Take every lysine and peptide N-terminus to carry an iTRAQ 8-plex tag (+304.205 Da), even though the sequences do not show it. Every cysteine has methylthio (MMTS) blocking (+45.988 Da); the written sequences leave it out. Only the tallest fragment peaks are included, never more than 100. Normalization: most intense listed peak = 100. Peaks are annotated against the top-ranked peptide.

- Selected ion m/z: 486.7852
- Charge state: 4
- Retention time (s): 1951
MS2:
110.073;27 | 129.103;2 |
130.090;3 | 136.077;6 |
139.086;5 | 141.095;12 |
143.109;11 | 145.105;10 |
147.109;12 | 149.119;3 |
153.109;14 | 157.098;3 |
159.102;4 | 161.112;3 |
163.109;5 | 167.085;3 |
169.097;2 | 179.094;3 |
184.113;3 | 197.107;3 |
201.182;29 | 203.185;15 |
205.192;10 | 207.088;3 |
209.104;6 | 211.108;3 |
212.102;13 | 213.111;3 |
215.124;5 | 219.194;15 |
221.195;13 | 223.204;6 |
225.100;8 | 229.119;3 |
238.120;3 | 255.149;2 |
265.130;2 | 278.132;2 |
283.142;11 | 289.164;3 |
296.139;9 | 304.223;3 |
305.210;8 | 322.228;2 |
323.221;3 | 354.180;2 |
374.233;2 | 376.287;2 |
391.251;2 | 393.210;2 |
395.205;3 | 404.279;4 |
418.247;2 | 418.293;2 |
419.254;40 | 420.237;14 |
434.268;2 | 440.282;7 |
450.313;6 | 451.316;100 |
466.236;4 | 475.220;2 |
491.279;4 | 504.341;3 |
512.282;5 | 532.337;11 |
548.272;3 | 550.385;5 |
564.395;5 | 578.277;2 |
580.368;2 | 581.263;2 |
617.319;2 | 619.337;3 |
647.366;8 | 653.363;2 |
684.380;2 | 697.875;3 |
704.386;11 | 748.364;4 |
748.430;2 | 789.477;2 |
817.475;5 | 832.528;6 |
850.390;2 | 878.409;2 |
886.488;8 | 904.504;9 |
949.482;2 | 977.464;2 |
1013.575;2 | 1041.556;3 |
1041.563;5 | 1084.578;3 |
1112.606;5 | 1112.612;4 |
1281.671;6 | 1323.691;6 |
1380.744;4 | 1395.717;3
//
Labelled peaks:
451.316 y1 +K
550.385 y2 +V
832.528 y5 +PNA
419.254 b1 +N
532.337 b2 +L
647.366 b3 +D
704.386 b4 +G
817.475 b5 +I
904.504 b6 +S
1041.563 b7 +H
1112.606 b8 +A
1323.691 b10 +PN
697.875 b11++ +A
886.488 b6-H2O
512.282 b7-H2O++
504.341 a2
789.477 a5
283.142 int APN
395.205 int GISH
110.073 immonium H
305.210 tag ion
Best hit: NLDGISHAPNAVK - high
Modified residues: only the fixed ones | Share of listed intensity explained: 42% | Cleavages seen: 11 of 12 | Protein: Gamma-glutamyl hydrolase (GGH, Q92820) | Residues: 254-266 | Precursor neutral mass: 1943.112 Da | Stretches of unproven order: P9-N10

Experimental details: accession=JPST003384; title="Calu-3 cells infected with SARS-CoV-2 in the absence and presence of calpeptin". The specimen is from Homo sapiens. The sample: strain: Calu-3; material: cells. Proteins were proteolysed with trypsin. Measurements were performed with TripleTOF 5600 as the instrument.